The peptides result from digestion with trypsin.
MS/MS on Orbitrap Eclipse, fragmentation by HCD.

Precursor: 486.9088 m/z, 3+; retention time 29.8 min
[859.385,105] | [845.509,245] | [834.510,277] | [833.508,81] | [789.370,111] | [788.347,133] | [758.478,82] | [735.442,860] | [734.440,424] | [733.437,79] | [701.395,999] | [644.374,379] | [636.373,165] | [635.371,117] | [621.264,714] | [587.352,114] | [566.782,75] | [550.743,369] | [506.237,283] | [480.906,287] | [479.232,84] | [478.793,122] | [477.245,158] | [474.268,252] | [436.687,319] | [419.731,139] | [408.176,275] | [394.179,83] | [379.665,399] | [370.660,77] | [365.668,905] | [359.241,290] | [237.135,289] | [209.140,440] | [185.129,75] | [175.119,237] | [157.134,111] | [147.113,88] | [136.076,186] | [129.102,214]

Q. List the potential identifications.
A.
- YRADDHGGLDLAR (near certain)

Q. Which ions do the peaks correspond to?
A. {"y1": 175.119, "y3": 359.241, "y4": 474.268, "y5": 587.352, "y6": 644.374, "y7": 701.395, "y8^2": 419.731, "y9^2": 477.245, "b4": 506.237, "b5": 621.264, "b6^2": 379.665, "b7^2": 408.176, "b8^2": 436.687, "b10^2": 550.743, "b6-H2O^2": 370.660, "p-H2O^3": 480.906, "int LA-CO": 157.134, "int LA": 185.129, "immonium Y": 136.076}

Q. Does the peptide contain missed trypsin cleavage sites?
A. Missed after R2; count 1.